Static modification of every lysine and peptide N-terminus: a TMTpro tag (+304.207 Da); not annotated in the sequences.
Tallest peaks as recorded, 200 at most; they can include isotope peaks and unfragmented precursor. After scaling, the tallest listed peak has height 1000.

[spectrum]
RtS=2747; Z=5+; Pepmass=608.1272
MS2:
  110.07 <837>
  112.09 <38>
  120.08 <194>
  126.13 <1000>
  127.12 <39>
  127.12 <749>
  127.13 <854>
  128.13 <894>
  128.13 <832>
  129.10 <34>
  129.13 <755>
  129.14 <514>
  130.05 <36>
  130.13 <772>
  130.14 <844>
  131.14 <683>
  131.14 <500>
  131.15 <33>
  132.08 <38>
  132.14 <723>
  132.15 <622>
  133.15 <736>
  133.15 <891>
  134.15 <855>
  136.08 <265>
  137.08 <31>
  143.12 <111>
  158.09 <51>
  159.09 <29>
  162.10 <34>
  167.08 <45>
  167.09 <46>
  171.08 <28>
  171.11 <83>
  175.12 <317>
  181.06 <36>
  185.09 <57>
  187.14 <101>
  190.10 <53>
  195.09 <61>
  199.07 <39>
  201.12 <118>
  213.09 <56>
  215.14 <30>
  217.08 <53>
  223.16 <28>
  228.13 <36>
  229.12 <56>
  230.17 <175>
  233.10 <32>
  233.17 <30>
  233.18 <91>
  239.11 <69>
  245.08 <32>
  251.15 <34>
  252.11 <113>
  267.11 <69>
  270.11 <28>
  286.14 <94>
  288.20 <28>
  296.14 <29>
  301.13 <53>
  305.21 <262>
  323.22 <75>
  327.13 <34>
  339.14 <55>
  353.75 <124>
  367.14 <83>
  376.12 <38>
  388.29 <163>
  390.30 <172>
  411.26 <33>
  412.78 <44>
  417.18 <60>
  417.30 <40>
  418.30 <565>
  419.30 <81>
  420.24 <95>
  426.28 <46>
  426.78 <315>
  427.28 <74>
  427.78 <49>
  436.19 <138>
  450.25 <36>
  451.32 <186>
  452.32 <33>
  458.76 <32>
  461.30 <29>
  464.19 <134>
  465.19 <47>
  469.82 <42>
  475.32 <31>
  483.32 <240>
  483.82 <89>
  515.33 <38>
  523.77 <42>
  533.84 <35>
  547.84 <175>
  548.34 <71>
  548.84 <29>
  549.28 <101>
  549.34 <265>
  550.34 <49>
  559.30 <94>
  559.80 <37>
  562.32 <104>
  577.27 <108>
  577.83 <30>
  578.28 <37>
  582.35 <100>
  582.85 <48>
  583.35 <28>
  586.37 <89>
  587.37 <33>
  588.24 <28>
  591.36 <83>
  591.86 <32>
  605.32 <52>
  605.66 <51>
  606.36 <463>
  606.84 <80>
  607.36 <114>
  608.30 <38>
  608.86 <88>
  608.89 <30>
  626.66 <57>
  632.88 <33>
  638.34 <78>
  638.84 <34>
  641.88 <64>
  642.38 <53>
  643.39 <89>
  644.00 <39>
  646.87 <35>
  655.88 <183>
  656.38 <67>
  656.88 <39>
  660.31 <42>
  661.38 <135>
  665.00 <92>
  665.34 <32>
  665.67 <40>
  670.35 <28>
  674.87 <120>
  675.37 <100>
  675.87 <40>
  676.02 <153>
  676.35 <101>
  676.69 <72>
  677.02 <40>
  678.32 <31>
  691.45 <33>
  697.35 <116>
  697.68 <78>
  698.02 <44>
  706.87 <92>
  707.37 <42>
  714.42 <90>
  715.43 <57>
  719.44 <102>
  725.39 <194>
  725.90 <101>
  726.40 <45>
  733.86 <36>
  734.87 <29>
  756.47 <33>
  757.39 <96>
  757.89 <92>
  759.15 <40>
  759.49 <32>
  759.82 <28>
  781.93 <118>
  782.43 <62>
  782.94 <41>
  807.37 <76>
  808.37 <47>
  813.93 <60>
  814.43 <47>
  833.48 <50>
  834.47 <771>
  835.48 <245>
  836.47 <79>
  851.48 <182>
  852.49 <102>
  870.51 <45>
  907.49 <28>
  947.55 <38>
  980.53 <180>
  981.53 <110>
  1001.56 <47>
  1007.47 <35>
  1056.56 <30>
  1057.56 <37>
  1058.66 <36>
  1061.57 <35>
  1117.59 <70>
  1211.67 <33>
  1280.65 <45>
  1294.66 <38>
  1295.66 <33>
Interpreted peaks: 110.07 -> imm(H), 112.09 -> imm(R-NH3), 126.13 -> tag reporter, 127.12 -> tag reporter, 127.12 -> tag reporter, 127.13 -> tag reporter, 128.13 -> tag reporter, 128.13 -> tag reporter, 129.13 -> tag reporter, 129.14 -> tag reporter, 130.13 -> tag reporter, 130.14 -> tag reporter, 131.14 -> tag reporter, 131.14 -> tag reporter, 131.15 -> tag reporter, 132.14 -> tag reporter, 132.15 -> tag reporter, 133.15 -> tag reporter, 133.15 -> tag reporter, 134.15 -> tag reporter, 136.08 -> imm(Y), 137.08 -> imm(Y)+i, 158.09 -> y1-NH3, 175.12 -> y1, 252.11 -> internal GGH, 270.11 -> internal PDG, 286.14 -> internal GLD, 296.14 -> internal THG, 305.21 -> tag ion, 327.13 -> internal PDGG, 353.75 -> y3²⁺, 367.14 -> internal DGGH, 390.30 -> a1, 411.26 -> y4²⁺, 417.18 -> internal MGLD, 418.30 -> b1, 419.30 -> b1+i, 464.19 -> internal PDGGH, 465.19 -> internal PDGGH+i, 549.34 -> b2, 550.34 -> b2+i, 577.27 -> internal PDGGHL, 578.28 -> internal PDGGHL+i, 606.36 -> b3, 607.36 -> b3+i, 626.66 -> y14³⁺, 638.34 -> y8²⁺, 638.84 -> y8²⁺+i, 665.00 -> y15³⁺, 665.34 -> y15³⁺+i, 665.67 -> y15³⁺+2i, 674.87 -> y9-CH4SO²⁺, 675.37 -> y9-CH4SO²⁺+i, 675.87 -> y9-CH4SO²⁺+2i, 691.45 -> a4, 697.35 -> y16³⁺, 697.68 -> y16³⁺+i, 698.02 -> y16³⁺+2i, 706.87 -> y9²⁺, 707.37 -> y9²⁺+i, 719.44 -> b4, 725.39 -> y10-CH4SO²⁺, 725.90 -> y10-CH4SO²⁺+i, 726.40 -> y10-CH4SO²⁺+2i, 757.39 -> y10²⁺, 757.89 -> y10²⁺+i, 781.93 -> y11-CH4SO²⁺, 782.43 -> y11-CH4SO²⁺+i, 782.94 -> y11-CH4SO²⁺+2i, 813.93 -> y11²⁺, 814.43 -> y11²⁺+i, 834.47 -> b5, 835.48 -> b5+i, 836.47 -> b5+2i, 947.55 -> b6, 1211.67 -> y8-CH4SO
Likeliest peptide: IMGLDLPDGGHLTHGYM[Oxidation]SDVKR
Assignment confidence: 0.99
Mods: oxidation on M17; Molecular formula: C120[13C]14H216N32[15N]4O39S2; Matched intensity: 71%; Bond coverage: 15 of 21; Protein match: Serine hydroxymethyltransferase, mitochondrial (SHMT2, P34897); Taxon: Homo sapiens; Observed mass: 3035.600 Da; Residues whose order the peaks leave open: G9-H11, G15-S18, V20-K21

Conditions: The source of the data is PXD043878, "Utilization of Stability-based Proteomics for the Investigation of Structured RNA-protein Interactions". Organism of origin: Homo sapiens. Experimental condition: strain: LNCaP; material: nuclear lysate. The protease here was trypsin. Spectra were recorded on Orbitrap Exploris 480 using HCD fragmentation.